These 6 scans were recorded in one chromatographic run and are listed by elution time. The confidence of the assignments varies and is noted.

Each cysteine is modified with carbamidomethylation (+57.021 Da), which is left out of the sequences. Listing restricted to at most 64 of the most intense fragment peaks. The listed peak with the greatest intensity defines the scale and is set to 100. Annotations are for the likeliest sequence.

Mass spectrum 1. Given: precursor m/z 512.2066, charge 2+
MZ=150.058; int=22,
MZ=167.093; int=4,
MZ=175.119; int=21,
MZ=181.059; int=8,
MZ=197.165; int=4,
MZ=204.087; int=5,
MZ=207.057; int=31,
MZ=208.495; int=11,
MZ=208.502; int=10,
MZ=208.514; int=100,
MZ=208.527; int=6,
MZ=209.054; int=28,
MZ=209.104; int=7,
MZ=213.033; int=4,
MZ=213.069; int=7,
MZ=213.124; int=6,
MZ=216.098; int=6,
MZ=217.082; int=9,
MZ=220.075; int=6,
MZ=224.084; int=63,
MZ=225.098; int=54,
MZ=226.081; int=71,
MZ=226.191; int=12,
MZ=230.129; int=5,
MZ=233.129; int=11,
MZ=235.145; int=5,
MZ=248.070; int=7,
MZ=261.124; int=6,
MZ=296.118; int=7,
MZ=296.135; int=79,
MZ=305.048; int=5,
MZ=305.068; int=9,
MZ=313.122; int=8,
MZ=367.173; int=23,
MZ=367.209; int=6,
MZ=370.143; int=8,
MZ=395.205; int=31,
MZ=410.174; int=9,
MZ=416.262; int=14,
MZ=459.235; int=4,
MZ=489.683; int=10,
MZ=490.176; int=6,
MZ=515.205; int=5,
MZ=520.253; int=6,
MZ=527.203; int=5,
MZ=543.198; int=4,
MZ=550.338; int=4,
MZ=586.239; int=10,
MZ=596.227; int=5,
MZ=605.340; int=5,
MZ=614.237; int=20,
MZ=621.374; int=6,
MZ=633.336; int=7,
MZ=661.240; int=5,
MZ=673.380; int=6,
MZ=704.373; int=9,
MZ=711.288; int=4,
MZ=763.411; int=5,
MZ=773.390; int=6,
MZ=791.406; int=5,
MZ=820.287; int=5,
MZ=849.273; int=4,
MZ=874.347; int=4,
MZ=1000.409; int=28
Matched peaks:
* 150.058 = y1+ +M
* 313.122 = y2+ +Y
* 410.174 = y3+ +P
* 248.070 = b2+ +SC
* 543.198 = b5+ +GTH
* 614.237 = b6+ +A
* 711.288 = b7+ +P
* 874.347 = b8+ +Y
* 596.227 = b6-H2O+
* 220.075 = a2+
* 515.205 = a5+
* 586.239 = a6+
Peptide: SCGTHAPYM (medium, 70%) or none of these (very low, 30%)
Observed mass: 1022.399 Da

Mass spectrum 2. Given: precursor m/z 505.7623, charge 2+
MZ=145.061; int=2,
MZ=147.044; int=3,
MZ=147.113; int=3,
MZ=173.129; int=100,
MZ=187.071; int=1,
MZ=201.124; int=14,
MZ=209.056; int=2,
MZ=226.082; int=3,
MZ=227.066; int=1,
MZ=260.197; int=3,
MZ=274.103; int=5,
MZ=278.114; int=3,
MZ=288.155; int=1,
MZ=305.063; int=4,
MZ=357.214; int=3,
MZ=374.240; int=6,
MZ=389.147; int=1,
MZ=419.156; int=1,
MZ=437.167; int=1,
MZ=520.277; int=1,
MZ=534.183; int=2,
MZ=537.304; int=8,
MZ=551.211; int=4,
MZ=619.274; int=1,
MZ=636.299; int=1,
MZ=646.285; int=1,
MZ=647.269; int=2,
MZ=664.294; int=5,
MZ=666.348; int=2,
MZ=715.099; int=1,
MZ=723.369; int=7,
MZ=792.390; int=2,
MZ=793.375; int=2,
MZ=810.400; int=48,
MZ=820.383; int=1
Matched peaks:
* 147.113 = y1+ +K
* 260.197 = y2+ +L
* 374.240 = y3+ +N
* 537.304 = y4+ +Y
* 666.348 = y5+ +E
* 723.369 = y6+ +G
* 810.400 = y7+ +S
* 201.124 = b2+ +SI
* 288.155 = b3+ +S
* 357.214 = y3-NH3+
* 520.277 = y4-NH3+
* 792.390 = y7-H2O+
* 793.375 = y7-NH3+
* 619.274 = b6-H2O+
* 173.129 = a2+
* 145.061 = int. SG
* 187.071 = int. GE
* 274.103 = int. SGE
* 278.114 = int. YN
* 437.167 = int. SGEY
Peptide: SISGEYNLK (high, 99%)
PTMs: none
Error: +2.0 ppm
Explained intensity: 86%
Observed mass: 1009.510 Da

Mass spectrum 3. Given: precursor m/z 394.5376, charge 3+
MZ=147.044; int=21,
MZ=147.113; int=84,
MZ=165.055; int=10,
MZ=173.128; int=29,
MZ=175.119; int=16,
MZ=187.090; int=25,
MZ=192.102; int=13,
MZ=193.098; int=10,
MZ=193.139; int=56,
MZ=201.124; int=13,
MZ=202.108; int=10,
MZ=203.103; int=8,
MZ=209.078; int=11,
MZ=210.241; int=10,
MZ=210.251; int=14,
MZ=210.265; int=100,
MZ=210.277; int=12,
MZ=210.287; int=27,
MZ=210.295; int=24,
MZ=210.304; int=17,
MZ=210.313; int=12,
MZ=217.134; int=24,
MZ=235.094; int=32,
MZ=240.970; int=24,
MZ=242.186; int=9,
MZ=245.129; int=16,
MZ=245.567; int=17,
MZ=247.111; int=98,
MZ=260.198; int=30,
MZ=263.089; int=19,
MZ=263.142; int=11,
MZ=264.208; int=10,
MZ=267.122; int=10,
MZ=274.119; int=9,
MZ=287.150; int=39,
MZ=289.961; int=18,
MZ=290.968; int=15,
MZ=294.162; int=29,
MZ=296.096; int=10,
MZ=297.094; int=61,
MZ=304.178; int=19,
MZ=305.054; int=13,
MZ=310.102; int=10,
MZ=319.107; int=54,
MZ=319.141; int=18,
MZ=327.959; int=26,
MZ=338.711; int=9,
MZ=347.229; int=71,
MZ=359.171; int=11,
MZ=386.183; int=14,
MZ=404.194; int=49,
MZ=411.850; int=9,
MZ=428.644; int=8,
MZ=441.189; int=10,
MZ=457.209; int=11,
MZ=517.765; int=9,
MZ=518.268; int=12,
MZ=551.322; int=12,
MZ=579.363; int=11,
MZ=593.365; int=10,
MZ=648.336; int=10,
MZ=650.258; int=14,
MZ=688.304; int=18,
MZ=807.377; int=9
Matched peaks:
* 147.113 = y1+ +K
* 260.198 = y2+ +L
* 347.229 = y3+ +S
* 551.322 = y5+ +GF
* 648.336 = y6+ +D(-18.01)
* 517.765 = y9++ +RTE
* 304.178 = b2+ +FR
* 688.304 = b6+
* 242.186 = y2-H2O+
* 287.150 = b2-NH3+
* 518.268 = y9++ M+1
Peptide: FRTED(-18.01)GFSLK (low, 60%) or FRTE(-18.01)DGFSLK (very low, 15%) or FRT(-18.01)EDGFSLK (very low, 15%)
Observed mass: 1180.591 Da

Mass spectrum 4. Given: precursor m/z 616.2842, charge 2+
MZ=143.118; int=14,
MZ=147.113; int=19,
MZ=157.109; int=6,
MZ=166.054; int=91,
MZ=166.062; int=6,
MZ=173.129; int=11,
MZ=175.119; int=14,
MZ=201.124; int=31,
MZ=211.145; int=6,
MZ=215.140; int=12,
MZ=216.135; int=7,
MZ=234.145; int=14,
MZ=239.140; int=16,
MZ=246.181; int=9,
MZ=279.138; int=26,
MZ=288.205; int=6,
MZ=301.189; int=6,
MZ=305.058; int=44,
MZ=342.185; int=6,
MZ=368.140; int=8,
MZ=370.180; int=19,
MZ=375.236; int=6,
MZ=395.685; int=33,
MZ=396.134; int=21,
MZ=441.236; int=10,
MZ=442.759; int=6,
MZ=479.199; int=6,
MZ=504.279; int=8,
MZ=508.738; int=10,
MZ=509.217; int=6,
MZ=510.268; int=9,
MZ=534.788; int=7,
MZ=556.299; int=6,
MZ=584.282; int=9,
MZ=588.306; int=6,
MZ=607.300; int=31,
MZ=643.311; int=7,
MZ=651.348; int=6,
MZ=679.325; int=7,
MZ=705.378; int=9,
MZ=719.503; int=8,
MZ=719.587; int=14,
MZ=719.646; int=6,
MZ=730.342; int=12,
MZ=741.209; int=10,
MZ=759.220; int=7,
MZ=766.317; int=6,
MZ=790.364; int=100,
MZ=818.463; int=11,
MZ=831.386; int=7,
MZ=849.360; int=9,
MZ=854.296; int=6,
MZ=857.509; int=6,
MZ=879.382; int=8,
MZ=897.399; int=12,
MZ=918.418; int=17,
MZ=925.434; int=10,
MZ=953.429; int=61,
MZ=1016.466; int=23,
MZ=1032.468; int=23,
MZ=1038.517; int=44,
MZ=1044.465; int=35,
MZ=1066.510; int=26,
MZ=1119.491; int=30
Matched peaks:
* 166.054 = y1+ +M(+15.99)
* 279.138 = y2+ +L
* 441.236 = b3+ +RHF
* 588.306 = b4+ +F
* 790.364 = b6+ +SD
* 395.685 = b6++
* 953.429 = b7+ +Y
* 1066.510 = b8+ +L
* 215.140 = y2-CH4SO+
* 925.434 = a7+
* 1038.517 = a8+
* 584.282 = precursor-CH4SO++
Peptide: RHFFSDYLM(+15.99) (high, 99%)
PTMs: oxidation on M9
Error: +3.8 ppm
Explained intensity: 40%
Observed mass: 1230.554 Da

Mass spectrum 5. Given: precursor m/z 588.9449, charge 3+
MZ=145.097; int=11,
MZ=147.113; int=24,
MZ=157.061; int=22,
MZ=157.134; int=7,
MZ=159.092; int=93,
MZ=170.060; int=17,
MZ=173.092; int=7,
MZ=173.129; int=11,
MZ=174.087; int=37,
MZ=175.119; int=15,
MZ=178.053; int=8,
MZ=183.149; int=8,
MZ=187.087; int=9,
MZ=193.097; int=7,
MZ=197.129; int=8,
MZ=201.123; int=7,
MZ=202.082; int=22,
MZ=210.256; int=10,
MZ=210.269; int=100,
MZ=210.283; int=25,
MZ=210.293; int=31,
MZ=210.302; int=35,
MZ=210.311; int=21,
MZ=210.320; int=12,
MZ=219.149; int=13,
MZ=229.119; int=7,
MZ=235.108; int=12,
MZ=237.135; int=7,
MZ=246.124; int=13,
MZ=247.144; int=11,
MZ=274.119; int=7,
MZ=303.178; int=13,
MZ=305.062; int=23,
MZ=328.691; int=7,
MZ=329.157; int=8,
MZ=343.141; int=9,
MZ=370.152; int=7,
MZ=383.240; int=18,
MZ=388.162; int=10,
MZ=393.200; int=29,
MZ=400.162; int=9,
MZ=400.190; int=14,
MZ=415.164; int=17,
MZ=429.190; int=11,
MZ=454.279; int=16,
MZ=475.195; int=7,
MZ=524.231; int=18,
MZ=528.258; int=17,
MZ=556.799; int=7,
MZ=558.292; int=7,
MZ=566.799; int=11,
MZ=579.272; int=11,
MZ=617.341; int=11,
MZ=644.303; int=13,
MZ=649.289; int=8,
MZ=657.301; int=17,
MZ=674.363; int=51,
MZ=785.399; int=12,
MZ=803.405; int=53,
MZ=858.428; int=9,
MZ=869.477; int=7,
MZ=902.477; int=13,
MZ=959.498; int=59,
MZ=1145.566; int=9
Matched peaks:
* 147.113 = y1+ +K
* 383.240 = y3+ +HV
* 454.279 = y4+ +A
* 617.341 = y5+ +Y
* 674.363 = y6+ +G
* 803.405 = y7+ +E
* 902.477 = y8+ +V
* 959.498 = y9+ +G
* 1145.566 = y10+ +W
* 202.082 = b2+ +NS
* 388.162 = b3+ +W
* 785.399 = y7-H2O+
* 393.200 = y7-H2O++
* 370.152 = b3-H2O+
* 174.087 = a2+
* 201.123 = int. VE-CO
* 229.119 = int. VE
* 235.108 = int. YA
* 237.135 = int. HV
* 246.124 = int. SW-CO
* 274.119 = int. SW
* 429.190 = int. GYAH
* 159.092 = imm. W
Peptide: NSWGSSWGVEGYAHVK with an M+1 precursor (high, 99%)
PTMs: none
Explained intensity: 46%
Observed mass: 1763.813 Da (M+1 peak)

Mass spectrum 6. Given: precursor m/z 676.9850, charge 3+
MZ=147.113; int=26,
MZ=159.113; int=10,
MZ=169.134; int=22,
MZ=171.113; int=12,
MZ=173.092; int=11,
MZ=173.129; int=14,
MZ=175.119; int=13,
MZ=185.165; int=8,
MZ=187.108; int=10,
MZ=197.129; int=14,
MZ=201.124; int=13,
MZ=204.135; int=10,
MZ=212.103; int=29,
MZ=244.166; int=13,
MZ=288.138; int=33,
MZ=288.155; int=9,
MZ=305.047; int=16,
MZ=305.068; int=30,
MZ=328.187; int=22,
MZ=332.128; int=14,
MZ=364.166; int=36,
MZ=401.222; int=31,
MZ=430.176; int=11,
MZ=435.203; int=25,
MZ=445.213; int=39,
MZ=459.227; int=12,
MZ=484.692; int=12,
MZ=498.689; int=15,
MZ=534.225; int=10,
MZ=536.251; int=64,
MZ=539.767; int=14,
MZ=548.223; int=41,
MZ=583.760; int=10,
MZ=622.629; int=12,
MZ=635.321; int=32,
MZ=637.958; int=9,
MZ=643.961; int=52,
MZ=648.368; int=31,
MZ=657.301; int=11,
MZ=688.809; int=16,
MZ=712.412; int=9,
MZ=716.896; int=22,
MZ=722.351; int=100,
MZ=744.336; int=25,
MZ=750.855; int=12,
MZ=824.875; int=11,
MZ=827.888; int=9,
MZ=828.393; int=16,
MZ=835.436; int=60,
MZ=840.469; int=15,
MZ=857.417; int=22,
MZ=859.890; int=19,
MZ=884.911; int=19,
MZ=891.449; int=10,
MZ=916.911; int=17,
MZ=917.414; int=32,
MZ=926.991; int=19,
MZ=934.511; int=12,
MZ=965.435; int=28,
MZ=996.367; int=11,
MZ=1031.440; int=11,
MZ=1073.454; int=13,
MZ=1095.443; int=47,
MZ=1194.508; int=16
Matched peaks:
* 147.113 = y1+ +K
* 204.135 = y2+ +G
* 364.166 = y3+ +C
* 435.203 = y4+ +A
* 536.251 = y5+ +T
* 635.321 = y6+ +V
* 722.351 = y7+ +S
* 835.436 = y8+ +L
* 934.511 = y9+ +V
* 750.855 = y14++
* 859.890 = y16++ +AM(+15.99)
* 916.911 = y17++ +N
* 965.435 = y18++ +P
* 643.961 = y18+++
* 197.129 = b2+ +VP
* 1095.443 = b10+
* 1194.508 = b11+ +V
* 187.108 = y2-NH3+
* 827.888 = y16-CH4SO++
* 884.911 = y17-CH4SO++
* 1031.440 = b10-CH4SO+
* 169.134 = a2+
* 173.092 = int. TA
* 173.129 = int. LS-CO
* 201.124 = int. LS
* 212.103 = int. PN
* 288.155 = int. SVT
* 430.176 = int. PNAM(+15.99)
* 828.393 = y16-CH4SO++ M+1
* 917.414 = y17++ M+1
Peptide: VPNAM(+15.99)SVNDEVLSVTACGK with a sodium ion in place of a proton (+21.982 Da); the site is not settled (fairly high, 90%)
Observed mass: 2027.933 Da

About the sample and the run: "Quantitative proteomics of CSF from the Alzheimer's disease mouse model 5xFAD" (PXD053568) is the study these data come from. The sample was obtained from Mus musculus. The study tests how amyloid pathology in the 5xFAD Alzheimer's disease mouse model changes the cerebrospinal fluid proteome, using an improved CSF collection method. CSF from 7-month-old 5xFAD mice and wild-type littermates (n = 5 each) was analysed by label-free LC-MS/MS with both data-dependent and data-independent acquisition. Conditions of this sample: material: cerebrospinal fluid. Digestion protease: trypsin. Acquisition details: instrument Q Exactive HF, fragmentation HCD.